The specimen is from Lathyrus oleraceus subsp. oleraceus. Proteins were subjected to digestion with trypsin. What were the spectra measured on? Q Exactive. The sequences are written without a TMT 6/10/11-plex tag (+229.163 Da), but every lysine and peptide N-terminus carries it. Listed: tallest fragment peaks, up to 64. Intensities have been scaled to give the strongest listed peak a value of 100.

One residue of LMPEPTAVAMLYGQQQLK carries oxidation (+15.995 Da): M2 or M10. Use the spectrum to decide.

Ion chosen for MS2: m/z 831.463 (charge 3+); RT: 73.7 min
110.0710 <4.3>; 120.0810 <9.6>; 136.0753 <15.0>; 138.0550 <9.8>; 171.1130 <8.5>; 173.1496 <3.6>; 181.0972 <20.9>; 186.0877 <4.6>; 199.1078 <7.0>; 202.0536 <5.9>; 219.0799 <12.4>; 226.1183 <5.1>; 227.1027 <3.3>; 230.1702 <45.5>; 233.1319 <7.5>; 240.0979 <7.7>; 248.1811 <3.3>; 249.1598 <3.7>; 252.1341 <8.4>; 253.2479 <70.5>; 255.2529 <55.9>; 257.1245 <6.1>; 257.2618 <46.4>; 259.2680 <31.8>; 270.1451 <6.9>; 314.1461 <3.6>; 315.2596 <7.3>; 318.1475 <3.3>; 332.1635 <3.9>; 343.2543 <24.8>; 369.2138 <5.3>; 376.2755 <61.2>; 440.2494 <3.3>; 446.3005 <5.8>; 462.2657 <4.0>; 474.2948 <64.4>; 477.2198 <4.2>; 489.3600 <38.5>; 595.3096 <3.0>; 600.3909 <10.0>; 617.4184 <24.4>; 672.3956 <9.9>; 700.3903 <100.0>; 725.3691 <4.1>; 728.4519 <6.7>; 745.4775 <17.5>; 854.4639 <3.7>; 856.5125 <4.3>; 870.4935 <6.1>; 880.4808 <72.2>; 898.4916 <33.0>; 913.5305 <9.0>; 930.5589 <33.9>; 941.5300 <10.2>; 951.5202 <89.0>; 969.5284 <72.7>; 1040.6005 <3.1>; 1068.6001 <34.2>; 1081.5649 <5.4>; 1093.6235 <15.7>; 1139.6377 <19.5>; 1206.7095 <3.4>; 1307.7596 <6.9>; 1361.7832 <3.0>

The residue carrying it is M10: LMPEPTAVAM(+15.99)LYGQQQLK. Supporting ion data: b2 at 474.2948, b4 at 700.3903 and b7 at 969.5284. Fit: M10, not M2.

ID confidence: 0.99
Labelled peaks: y1 at 376.2755, y2 at 489.3600, y3 at 617.4184, y4 at 745.4775, y6 at 930.5589, y7 at 1093.6235, y8 at 1206.7095, b1 at 343.2543, b2 at 474.2948, b4 at 700.3903, b6 at 898.4916, b7 at 969.5284, b8 at 1068.6001, b9 at 1139.6377, y3-NH3 at 600.3909, y4-NH3 at 728.4519, y5-NH3 at 856.5125, y6-NH3 at 913.5305, b6-H2O at 880.4808, b7-H2O at 951.5202, a1 at 315.2596, a2 at 446.3005, a4 at 672.3956, a6 at 870.4935, a7 at 941.5300, a8 at 1040.6005, internal AV at 171.1130, internal PT-H2O at 181.0972, internal GQ at 186.0877, internal PT at 199.1078, internal AM(+15.99) at 219.0799, internal PE at 227.1027, internal PTA-H2O at 252.1341, internal QQ at 257.1245, internal PTA at 270.1451, internal GQQ at 314.1461, internal VAM(+15.99) at 318.1475, internal AM(+15.99)L at 332.1635, internal PTAV at 369.2138, internal PTAVA at 440.2494, internal PEPTAV at 595.3096, Y immonium at 136.0753, tag ion at 230.1702